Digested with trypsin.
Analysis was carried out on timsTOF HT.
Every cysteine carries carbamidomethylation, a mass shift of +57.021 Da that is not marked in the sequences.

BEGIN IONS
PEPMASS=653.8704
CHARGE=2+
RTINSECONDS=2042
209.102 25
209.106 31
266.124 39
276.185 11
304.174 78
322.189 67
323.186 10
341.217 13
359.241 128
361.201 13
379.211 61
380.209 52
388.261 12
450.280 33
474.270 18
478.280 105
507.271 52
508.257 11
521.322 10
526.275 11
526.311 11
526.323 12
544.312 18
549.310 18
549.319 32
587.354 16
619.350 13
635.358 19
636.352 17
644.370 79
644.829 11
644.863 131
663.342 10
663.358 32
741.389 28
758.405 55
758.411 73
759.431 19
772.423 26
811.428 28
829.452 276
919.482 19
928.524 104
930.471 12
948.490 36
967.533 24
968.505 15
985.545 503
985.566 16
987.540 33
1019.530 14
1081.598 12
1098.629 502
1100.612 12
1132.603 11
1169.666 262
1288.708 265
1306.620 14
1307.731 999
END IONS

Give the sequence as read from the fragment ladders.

A neutral mass of 1305.726 Da follows from the precursor at m/z 653.8704 with charge 2+.

Take water plus a proton (19.018) as the start and read the y series from the C-terminus:
y? 359.241: +340.223 = an unassigned stretch
y? 474.270: +115.029 = D
y? 587.354: +113.084 = L/I
y? 644.370: +57.016 = G
y? 758.411: +114.041 = N
y? 829.452: +71.041 = A
y? 928.524: +99.072 = V
y? 985.545: +57.021 = G
y? 1098.629: +113.084 = L/I
y? 1169.666: +71.037 = A
Interval from the last y ion to the full peptide (MH+): 137.07 = H

Series: b; read from: N-terminus; start: a proton (1.007):
b2 209.102: +208.095 = a gap (could be A + H, in either order)
b3 322.189: +113.087 = L/I
b4 379.211: +57.022 = G
b5 478.280: +99.069 = V
b6 549.310: +71.030 = A
b7 663.358: +114.048 = N
b? 948.490: +285.132 = a gap (could be E + R, or V + W, in either order)
b? 1019.530: +71.040 = A
b? 1132.603: +113.073 = L/I
Gap between the last b ion and the whole peptide (MH+, less water): 156.12 = R

It matches HAIGVANGLDALR, which is 1305.715 Da by calculation. The masses do not tell L from I, so that choice is not read from the ladders.

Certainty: near certain
Peak annotations:
- y10, 985.545
- y11, 1098.629
- y8, 829.452
- y12, 1169.666
- prec-H2O 2+, 644.863
- y3, 359.241
- b5, 478.280
- y9, 928.524
- y6, 644.370
- b3-H2O, 304.174
- y7, 758.411
- b3, 322.189
- b4, 379.211
- b10, 948.490
- a5, 450.280
- b7, 663.358
- y7-NH3, 741.389
- b2, 209.102
- y10-H2O, 967.533
- b6, 549.310
- y4, 474.270
- y5, 587.354
- y10-NH3, 968.505
- b11, 1019.530
- b4-H2O, 361.201
- int(AIGV), 341.217
- b10-H2O, 930.471
- y11-NH3, 1081.598
- b12, 1132.603
- a6, 521.322